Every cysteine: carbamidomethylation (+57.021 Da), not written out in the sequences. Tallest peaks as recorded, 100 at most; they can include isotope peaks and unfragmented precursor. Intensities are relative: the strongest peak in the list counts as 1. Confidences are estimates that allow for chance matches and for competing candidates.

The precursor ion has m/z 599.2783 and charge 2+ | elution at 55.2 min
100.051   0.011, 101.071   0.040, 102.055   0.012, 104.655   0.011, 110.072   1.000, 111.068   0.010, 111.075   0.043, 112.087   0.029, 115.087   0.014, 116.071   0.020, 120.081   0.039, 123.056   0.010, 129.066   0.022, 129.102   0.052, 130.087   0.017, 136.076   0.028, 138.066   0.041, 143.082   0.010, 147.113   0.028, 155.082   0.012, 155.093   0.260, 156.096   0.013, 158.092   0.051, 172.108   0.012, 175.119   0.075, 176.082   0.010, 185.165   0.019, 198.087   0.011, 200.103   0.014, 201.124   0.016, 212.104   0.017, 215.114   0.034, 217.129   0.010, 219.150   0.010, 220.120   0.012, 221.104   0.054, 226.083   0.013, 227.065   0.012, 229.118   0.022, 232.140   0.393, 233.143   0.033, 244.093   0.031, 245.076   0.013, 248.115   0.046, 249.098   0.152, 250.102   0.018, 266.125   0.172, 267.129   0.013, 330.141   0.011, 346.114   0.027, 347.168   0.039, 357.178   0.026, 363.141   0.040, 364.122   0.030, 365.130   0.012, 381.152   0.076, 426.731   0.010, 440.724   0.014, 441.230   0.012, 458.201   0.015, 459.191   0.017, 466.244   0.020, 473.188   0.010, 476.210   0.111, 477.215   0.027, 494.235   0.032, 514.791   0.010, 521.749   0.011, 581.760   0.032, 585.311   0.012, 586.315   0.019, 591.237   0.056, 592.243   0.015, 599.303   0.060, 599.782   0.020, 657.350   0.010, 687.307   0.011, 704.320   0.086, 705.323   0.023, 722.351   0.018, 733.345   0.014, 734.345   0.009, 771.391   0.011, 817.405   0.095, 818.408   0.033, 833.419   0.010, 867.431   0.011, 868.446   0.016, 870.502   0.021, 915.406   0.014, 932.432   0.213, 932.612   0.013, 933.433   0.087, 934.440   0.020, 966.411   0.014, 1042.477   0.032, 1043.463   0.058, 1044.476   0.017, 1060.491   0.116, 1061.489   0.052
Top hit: HQDILDEDGR
Reliability: 99%
Modifications: none | Molecular formula: C48H76N16O20 | Mass error: -0.1 ppm | Share of listed intensity explained: 75% | Bonds covered: 9 of 9 | From protein: Histidine--tRNA ligase (hisS, Q7WHN1) | Species: Bordetella bronchiseptica | Neutral mass: 1196.542 Da
Peaks accounted for:
Imm-Q 101.071
Imm-E 102.055
Imm-H 110.072
Imm-H isotope 111.075
Imm-R-NH3 112.087
y(1)-NH3 158.092
y(1) 175.119
internal DI-CO 201.124
y(2)-NH3 215.114
internal DE-H2O 227.065
internal DI 229.118
y(2) 232.140
y(2) isotope 233.143
internal QD 244.093
internal DE 245.076
b(2)-H2O 248.115
b(2)-NH3 249.098
b(2)-NH3 isotope 250.102
b(2) 266.125
b(2) isotope 267.129
y(3)-NH3 330.141
y(3) 347.168
internal QDI 357.178
b(3)-H2O 363.141
b(3)-NH3 364.122
b(3) 381.152
y(4)-H2O 458.201
a(4) 466.244
internal LDED 473.188
y(4) 476.210
y(4) isotope 477.215
b(4) 494.235
y(9)-H2O++ 521.749
y(5) 591.237
y(5) isotope 592.243
y(6) 704.320
y(6) isotope 705.323
b(6) 722.351
y(7) 817.405
y(7) isotope 818.408
y(8)-NH3 915.406
y(8) 932.432
y(8) isotope 933.433
y(8) 2nd isotope 934.440
b(8) 966.411
y(9)-H2O 1042.477
y(9)-NH3 1043.463
y(9) 1060.491
y(9) isotope 1061.489

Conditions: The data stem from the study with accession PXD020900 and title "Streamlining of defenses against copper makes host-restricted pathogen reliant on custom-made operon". The sample was taken from Bordetella bronchiseptica. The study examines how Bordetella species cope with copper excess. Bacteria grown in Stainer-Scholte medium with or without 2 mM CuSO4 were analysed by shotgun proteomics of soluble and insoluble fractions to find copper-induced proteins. Sample details: material: cells; medium: Stainer-Scholte medium. Digested with trypsin. Analysis was carried out on Q Exactive.